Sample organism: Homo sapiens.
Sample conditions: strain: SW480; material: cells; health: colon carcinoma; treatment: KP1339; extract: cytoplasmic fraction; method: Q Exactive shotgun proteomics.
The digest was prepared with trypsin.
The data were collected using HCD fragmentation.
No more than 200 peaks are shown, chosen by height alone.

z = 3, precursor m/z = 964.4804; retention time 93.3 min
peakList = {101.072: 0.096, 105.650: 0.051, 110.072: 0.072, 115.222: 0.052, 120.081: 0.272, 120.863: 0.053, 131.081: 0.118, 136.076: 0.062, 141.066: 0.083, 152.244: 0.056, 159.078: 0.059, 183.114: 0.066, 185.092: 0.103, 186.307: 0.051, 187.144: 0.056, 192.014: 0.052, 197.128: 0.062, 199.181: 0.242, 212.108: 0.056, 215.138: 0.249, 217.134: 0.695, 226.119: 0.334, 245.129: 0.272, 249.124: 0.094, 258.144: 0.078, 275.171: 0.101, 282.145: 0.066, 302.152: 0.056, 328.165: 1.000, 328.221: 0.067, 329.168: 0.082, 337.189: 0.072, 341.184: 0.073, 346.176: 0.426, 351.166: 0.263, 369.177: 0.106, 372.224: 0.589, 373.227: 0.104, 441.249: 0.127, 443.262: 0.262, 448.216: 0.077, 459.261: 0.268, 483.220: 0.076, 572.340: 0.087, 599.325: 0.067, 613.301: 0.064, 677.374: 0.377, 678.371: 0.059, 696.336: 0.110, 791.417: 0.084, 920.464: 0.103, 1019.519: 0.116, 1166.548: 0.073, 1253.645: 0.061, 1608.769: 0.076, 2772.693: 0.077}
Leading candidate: (-17.03)-QVASPFTLIIDDPSGNSFVENPHAPQK - good
Modifications: cyclisation to pyroglutamate on the N-terminus
Formula: C130H195N33O42
From protein: Zinc finger protein ZPR1 (ZPR1, O75312)
Location: 187-213
Species: Homo sapiens
Order not fixed by the main ion series: Q1-A3, P5-F6, T7-D12, P13-F18, P22-H23, Q26-K27
Peak labels: 101.072 immonium Q, 110.072 immonium H, 120.081 immonium F, 183.114 a2, 258.144 y2-NH3, 275.171 y2, 282.145 b3, 328.165 PFT-H2O internal, 328.221 TLI internal, 329.168 PFT-H2O internal isotope, 341.184 a4, 346.176 PFT internal, 351.166 b4-H2O, 369.177 b4, 372.224 y3, 373.227 y3 isotope, 443.262 y4, 448.216 b5-H2O, 459.261 PFTL internal, 613.301 b6, 677.374 y6, 696.336 b7-H2O, 791.417 y7, 920.464 y8, 1019.519 y9, 1608.769 y15